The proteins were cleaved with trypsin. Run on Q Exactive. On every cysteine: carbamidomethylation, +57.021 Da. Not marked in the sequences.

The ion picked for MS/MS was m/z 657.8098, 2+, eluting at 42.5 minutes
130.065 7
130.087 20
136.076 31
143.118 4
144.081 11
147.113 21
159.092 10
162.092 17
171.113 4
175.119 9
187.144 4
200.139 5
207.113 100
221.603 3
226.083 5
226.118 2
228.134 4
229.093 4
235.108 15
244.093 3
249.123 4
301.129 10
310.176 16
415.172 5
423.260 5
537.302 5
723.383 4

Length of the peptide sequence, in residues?
10 residues long.

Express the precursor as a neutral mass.
1313.605 Da, the result of (m/z minus 1.00728) times 2.

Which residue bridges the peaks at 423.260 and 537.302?
Here the gap is 114.042, a match for asparagine (N) with its residue mass of 114.043.

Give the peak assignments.
- y1-NH3+, 130.087
- immonium Y, 136.076
- y1+, 147.113
- immonium W, 159.092
- int NI-CO, 200.139
- a2+, 207.113
- int EN-H2O, 226.083
- int NI, 228.134
- int NN, 229.093
- b2+, 235.108
- int EN, 244.093
- int NW, 301.129
- y2+, 310.176
- int NNW, 415.172
- y3+, 423.260
- y4+, 537.302
- y5+, 723.383

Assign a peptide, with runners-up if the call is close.
SFENNWNIYK [0.99]